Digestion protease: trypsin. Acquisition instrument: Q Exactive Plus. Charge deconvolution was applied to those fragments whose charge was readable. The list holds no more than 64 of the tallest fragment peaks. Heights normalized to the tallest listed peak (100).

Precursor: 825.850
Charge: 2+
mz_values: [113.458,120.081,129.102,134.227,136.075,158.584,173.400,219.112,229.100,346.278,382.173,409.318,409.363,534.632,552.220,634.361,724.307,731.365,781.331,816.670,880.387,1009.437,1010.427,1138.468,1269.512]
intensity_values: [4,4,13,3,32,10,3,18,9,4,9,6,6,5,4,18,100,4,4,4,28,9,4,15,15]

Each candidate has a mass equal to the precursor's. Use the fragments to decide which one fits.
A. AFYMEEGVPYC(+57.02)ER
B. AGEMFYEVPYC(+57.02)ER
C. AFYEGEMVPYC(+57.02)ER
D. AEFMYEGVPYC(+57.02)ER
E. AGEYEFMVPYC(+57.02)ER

Which one? A, AFYMEEGVPYC(+57.02)ER.

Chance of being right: 99%
Explained peaks: y5 (724.307), y7 (880.387), y8 (1009.437), y9 (1138.468), y10 (1269.512), b2 (219.112), b3 (382.173), y12-H2O^2 (781.331), F immonium (120.081), Y immonium (136.075)